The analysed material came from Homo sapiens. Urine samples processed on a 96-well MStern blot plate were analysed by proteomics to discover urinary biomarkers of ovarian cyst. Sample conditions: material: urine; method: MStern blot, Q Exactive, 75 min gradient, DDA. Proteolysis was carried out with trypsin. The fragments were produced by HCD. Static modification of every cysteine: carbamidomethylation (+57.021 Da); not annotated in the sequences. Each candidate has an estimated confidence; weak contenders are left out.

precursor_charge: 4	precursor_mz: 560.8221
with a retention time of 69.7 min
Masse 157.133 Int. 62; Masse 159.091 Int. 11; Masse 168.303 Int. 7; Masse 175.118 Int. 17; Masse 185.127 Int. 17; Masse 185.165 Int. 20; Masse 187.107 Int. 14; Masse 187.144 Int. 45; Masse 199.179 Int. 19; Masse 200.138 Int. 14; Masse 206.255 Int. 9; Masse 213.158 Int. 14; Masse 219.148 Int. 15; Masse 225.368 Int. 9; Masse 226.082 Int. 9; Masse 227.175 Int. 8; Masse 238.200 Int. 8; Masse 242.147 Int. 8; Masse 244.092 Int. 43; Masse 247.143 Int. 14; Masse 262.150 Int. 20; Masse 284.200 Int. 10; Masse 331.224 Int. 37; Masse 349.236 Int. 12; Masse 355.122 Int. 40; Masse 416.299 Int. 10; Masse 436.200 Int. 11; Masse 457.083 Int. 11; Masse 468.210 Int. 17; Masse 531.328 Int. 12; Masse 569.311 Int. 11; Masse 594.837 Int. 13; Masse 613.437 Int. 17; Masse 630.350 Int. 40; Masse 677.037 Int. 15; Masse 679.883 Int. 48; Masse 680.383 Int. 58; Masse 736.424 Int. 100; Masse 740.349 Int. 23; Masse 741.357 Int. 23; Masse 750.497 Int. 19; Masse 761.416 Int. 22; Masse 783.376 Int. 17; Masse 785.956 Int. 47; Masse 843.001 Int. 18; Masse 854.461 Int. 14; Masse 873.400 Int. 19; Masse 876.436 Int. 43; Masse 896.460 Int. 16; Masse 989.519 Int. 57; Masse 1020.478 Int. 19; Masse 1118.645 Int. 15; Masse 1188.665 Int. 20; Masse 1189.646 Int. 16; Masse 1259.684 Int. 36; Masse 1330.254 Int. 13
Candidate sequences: {"ALQDQLVLVAAKLDTEDKLR at M+1": "90%"}
Calculated mass: 2238.2583 Da
Matched intensity: 55%
Cleavages seen: 12 of 19
Protein: Angiotensinogen (AGT, P01019)
Position in protein: 74-93
Measured neutral mass: 2239.259 Da (M+1 peak)
Residues whose order the peaks leave open: A1-L2, Q3-L6, A11-K12, T15-E16, K18-L19
Peak labels:
- 175.118: y1
- 416.299: y3
- 531.328: y4
- 761.416: y6
- 876.436: y7
- 989.519: y8
- 1188.665: y10
- 594.837: y10(2+)
- 1259.684: y11
- 630.350: y11(2+)
- 679.883: y12(2+)
- 736.424: y13(2+)
- 785.956: y14(2+)
- 185.127: b2
- 200.138: y3-NH3(2+)
- 157.133: a2
- 185.165: int(LV-CO)
- 213.158: int(LV)
- 242.147: int(LQ)
- 244.092: int(QD)
- 680.383: y12(2+)+i